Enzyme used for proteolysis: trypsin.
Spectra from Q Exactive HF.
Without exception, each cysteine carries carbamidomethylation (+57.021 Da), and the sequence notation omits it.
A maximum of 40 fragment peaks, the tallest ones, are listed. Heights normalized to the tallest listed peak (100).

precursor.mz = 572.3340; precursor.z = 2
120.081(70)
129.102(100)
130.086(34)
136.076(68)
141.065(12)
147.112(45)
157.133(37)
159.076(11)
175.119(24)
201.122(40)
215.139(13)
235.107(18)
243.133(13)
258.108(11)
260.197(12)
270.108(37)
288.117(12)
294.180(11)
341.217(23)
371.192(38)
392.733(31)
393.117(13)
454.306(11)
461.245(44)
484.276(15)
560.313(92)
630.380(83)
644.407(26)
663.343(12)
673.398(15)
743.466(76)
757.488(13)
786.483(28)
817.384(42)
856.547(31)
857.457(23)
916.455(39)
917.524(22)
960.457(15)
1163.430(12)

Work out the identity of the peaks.
147.11 (y1 +K); 260.20 (y2 +I); 630.38 (y6); 743.47 (y7 +L); 856.55 (y8 +L); 159.08 (b2 +AS); 288.12 (b3 +E); 129.10 (y1-H2O); 130.09 (y1-NH3); 141.07 (b2-H2O); 270.11 (b3-H2O); 258.11 (int(GEA)); 371.19 (int(LGEA))

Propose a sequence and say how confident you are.
ASELLGEALIK - 99%

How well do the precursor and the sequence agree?
We calculate m/z 572.3346, so the error is -1.1 ppm.

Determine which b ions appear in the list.
b2 and b3.